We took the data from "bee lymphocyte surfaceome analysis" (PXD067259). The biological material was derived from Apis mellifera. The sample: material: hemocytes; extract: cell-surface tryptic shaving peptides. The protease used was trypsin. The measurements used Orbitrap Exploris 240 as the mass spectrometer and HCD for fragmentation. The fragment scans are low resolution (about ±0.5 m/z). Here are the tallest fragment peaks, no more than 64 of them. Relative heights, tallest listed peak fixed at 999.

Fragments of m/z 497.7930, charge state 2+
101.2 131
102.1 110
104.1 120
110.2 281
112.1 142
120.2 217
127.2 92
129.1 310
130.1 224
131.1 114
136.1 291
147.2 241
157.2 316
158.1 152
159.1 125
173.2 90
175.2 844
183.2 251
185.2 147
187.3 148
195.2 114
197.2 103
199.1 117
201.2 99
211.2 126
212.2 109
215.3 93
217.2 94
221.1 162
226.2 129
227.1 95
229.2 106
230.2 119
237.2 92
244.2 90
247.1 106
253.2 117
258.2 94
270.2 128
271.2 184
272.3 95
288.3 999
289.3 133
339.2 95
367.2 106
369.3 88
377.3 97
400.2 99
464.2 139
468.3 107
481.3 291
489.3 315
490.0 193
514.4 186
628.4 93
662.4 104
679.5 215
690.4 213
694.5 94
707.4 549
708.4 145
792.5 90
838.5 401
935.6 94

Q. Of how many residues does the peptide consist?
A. Number of residues: 8.

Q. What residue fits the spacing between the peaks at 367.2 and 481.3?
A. Here the gap is 114.1, a match for asparagine (N) with its residue mass of 114.0.

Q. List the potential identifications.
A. RPINPEIR (prob. 0.99)

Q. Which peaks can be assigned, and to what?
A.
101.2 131 ?
102.1 110 ?
104.1 120 ?
110.2 281 ?
112.1 142 ?
120.2 217 ?
127.2 92 ?
129.1 310 a1
130.1 224 ?
131.1 114 ?
136.1 291 ?
147.2 241 ?
157.2 316 y1-18
158.1 152 ?
159.1 125 ?
173.2 90 ?
175.2 844 y1
183.2 251 ?
185.2 147 ?
187.3 148 ?
195.2 114 ?
197.2 103 ?
199.1 117 ?
201.2 99 ?
211.2 126 ?
212.2 109 ?
215.3 93 ?
217.2 94 ?
221.1 162 ?
226.2 129 a2
227.1 95 ?
229.2 106 ?
230.2 119 ?
237.2 92 b2-17
244.2 90 ?
247.1 106 ?
253.2 117 ?
258.2 94 ?
270.2 128 y2-18
271.2 184 y2-17
272.3 95 ?
288.3 999 y2
289.3 133 ?
339.2 95 a3
367.2 106 b3
369.3 88 ?
377.3 97 ?
400.2 99 y3-17
464.2 139 ?
468.3 107 ?
481.3 291 b4
489.3 315 ?
490.0 193 ?
514.4 186 y4
628.4 93 y5
662.4 104 ?
679.5 215 ?
690.4 213 b6-17
694.5 94 ?
707.4 549 b6
708.4 145 b6 isotope
792.5 90 ?
838.5 401 y7
935.6 94 ?

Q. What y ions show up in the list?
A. y1, y2, y4, y5 and y7.

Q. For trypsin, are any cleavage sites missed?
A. None present.

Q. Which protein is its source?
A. ER membrane protein complex subunit 1 (LOC552077, A0A7M7LMY1), residues 847 to 854.